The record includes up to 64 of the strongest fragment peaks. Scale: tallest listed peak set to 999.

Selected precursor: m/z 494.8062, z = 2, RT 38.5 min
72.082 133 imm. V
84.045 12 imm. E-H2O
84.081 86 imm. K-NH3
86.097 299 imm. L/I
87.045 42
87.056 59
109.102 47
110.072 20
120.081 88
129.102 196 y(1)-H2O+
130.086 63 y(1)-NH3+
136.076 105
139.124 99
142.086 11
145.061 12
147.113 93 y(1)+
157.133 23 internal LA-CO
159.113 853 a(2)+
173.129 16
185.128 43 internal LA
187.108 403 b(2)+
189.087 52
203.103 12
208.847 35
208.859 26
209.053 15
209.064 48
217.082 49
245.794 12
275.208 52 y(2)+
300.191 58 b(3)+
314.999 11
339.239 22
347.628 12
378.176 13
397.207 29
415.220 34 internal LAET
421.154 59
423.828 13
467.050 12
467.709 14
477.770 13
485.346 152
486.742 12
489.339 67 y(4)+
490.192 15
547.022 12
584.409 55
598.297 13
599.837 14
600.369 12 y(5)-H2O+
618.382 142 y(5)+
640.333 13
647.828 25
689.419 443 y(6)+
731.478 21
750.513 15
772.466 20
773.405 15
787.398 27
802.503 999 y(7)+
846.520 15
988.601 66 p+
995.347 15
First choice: SVLAETIKK (prob. 0.99)
Modifications: none
Elemental formula: C44H81N11O14
Precursor mass error: +1.4 ppm

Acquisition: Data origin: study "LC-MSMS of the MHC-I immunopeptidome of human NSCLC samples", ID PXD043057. Species sampled: Homo sapiens. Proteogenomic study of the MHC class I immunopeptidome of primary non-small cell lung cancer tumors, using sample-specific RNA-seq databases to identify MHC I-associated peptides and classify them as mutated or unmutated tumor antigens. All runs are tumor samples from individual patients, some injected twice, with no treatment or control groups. Experimental condition: material: lung tumor tissue; clinical group: non-small cell lung carcinoma; extract: MHC class I immunoprecipitation (W6/32), eluted peptides. Keep in mind that nobody digested this sample with a protease before measuring it. Acquisition was done on orbitrap.